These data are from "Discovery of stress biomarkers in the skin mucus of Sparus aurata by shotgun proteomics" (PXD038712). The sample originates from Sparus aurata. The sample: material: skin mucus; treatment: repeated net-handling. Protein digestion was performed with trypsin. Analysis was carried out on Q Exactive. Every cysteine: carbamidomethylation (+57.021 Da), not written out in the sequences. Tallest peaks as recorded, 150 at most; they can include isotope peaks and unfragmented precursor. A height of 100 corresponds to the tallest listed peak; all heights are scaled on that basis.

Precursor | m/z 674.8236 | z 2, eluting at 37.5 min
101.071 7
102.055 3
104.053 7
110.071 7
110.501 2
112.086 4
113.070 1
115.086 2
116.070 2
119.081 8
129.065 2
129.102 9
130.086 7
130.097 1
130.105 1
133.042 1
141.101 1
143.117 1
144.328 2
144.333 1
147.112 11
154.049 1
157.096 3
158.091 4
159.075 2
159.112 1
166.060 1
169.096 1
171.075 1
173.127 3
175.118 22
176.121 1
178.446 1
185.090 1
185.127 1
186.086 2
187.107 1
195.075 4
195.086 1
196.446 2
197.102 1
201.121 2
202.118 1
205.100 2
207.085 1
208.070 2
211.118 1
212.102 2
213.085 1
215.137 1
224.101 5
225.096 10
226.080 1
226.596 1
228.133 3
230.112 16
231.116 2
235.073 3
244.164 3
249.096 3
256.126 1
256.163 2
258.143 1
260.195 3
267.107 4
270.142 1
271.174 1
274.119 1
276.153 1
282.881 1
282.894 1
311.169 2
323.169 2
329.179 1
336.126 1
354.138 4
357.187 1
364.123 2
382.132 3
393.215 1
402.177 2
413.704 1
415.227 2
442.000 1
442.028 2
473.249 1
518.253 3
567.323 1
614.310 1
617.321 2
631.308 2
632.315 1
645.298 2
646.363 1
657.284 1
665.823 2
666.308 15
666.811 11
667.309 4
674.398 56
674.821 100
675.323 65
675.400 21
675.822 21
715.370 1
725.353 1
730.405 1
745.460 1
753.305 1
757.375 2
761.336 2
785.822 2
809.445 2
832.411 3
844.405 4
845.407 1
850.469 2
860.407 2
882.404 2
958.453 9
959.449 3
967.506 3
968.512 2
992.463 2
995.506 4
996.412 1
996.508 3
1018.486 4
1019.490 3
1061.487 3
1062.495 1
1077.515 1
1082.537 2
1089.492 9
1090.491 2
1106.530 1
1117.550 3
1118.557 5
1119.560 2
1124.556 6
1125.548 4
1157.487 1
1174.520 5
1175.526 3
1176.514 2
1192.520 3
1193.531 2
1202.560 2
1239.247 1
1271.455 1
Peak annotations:
y1 +K 147.112
y2 +P 244.164
y4 +GN 415.227
y8 757.375
y10 +PI 967.506
y11 +D 1082.537
b2 +EH 267.107
b3 +D 382.132
y1-H2O 129.102
y1-NH3 130.086
y12-NH3 1202.560
b2-H2O 249.096
b3-H2O 364.123
a1 102.055
a3 354.138
parent-H2O 2+ 665.823
parent-NH3 2+ 666.308
parent 2+ 674.821
internal AVG 228.133
Imm-H 110.071
y1-H2O M+1 130.105
parent-NH3 2+ M+1 666.811
parent-NH3 2+ M+2 667.309
parent 2+ M+1 675.323
parent 2+ M+2 675.822
y10 M+1 968.512
What it could be:
1) EHDPIGDAVGNPK | strong
Modifications: none
Matched intensity: 43%
Bond coverage: 6 of 12
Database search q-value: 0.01
Protein match: Exportin-2 (CSE1L, A0A671U0K0)
Measured neutral mass: 1347.633 Da